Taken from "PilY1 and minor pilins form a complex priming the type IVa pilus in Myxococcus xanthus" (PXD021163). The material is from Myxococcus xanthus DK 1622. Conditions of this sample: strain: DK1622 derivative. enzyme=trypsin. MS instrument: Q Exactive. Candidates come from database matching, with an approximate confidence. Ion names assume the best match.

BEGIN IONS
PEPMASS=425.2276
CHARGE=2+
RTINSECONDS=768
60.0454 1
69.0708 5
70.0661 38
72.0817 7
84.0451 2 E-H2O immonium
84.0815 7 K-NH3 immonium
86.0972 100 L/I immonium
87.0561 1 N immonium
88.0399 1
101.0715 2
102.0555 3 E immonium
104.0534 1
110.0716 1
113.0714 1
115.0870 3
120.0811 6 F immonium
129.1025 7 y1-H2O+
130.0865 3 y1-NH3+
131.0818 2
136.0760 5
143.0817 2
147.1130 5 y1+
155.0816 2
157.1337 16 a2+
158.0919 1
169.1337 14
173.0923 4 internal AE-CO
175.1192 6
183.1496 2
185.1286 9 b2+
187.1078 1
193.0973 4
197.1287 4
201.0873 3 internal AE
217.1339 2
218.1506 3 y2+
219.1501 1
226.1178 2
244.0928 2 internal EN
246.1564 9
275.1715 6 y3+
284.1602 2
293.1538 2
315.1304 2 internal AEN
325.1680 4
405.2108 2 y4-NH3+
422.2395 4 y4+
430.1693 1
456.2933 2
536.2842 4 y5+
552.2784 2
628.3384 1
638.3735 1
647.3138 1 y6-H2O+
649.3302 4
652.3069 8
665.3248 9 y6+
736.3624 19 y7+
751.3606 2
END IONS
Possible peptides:
#1 IAENFGAK: 0.99
PTMs: none
Formula: C38H60N10O12
Share of listed intensity explained: 60%
Backbone bonds with an ion: 7 of 7
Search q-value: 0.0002
Protein: Lipoprotein (MXAN_5700, Q1D0I5)
Residues: 397-404
Protein's organism: Myxococcus xanthus
Residues whose order the peaks leave open: none